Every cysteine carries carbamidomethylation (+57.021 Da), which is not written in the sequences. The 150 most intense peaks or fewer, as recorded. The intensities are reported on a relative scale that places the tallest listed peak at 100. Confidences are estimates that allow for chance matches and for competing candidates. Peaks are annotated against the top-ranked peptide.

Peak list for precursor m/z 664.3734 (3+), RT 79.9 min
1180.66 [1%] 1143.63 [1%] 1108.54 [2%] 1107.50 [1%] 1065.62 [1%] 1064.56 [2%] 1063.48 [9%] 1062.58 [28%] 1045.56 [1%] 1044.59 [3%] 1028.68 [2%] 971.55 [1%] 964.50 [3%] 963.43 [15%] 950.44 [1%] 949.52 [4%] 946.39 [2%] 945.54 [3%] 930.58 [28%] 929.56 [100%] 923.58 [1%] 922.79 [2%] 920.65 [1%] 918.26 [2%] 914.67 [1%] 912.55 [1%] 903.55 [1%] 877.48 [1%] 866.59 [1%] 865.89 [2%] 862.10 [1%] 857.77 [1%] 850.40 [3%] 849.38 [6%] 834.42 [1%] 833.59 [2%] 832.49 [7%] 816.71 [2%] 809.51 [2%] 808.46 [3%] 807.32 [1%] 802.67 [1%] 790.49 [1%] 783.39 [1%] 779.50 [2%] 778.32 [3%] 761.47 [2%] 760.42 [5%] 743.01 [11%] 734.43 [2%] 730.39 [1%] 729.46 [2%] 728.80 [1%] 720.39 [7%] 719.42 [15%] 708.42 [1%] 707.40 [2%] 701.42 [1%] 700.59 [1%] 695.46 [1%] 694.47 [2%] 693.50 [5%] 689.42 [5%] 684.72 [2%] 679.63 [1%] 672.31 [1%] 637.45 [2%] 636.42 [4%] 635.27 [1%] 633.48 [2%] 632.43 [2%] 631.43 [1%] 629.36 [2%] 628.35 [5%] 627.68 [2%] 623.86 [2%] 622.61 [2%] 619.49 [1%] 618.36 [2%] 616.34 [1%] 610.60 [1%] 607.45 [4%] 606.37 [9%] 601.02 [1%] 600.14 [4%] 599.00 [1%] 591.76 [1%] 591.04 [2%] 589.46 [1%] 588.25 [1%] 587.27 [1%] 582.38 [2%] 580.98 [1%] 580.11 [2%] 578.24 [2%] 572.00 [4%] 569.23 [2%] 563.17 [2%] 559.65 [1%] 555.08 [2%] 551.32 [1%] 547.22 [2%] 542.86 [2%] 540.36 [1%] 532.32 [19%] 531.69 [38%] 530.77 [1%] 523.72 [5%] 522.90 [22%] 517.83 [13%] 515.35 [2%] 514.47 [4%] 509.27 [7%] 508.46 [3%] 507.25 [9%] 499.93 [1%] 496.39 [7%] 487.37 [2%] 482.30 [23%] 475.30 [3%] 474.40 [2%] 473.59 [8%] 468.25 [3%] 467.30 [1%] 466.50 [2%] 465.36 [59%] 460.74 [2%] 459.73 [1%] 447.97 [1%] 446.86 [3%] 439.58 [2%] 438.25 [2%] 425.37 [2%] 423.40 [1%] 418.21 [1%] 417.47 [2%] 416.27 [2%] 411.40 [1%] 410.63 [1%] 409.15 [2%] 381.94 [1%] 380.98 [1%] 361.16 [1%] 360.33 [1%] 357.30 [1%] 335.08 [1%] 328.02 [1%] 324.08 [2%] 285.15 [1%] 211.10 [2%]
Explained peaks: 507.25 = y4; 606.37 = y5 +V; 719.42 = y6 +I; 832.49 = y7 +I; 929.56 = y8 +P; 465.36 = y8^2+; 636.42 = b6; 778.32 = b8 +AA; 849.38 = b9 +A; 425.37 = b9^2+; 963.43 = b10 +N; 482.30 = b10^2+; 1062.58 = b11 +V; 531.69 = b11^2+; 693.50 = b14^2+ +PII; 743.01 = b15^2+ +V; 760.42 = b8-H2O; 522.90 = b11-H2O^2+; 473.59 = b10-H2O^2+ or b10-NH3^2+; 637.45 = b6 13C; 720.39 = y6 13C; 761.47 = b8-H2O 13C; 779.50 = b8 13C; 833.59 = y7 13C; 850.40 = b9 13C; 930.58 = y8 13C; 964.50 = b10 13C; 1063.48 = b11 13C
Sequence: EAINHAAAANVPIIVFVNK
Reliability: 99%
Calculated mass: 1990.1000 Da | Intensity explained: 63% | Cleavages seen: 9 of 18 | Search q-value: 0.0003 | Source protein: Translation initiation factor IF-2 (infB, Q5ZZV6) | Precursor neutral mass: 1990.098 Da | Residues whose order the peaks leave open: E1-A6, F16-K19

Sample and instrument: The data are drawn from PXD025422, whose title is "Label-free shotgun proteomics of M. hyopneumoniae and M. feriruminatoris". The study's record names Mesomycoplasma hyopneumoniae 232 and Mycoplasma feriruminatoris. Recorded for this sample: strain: 232; material: cells; medium: Hayflick medium without glucose with 0.5% sodium pyruvate; time: 48 h growth. Proteins were cut into peptides with trypsin. Precursors were fragmented using CID; instrument: LTQ Orbitrap Velos. Low-resolution MS/MS; allow 0.5 m/z on fragment masses.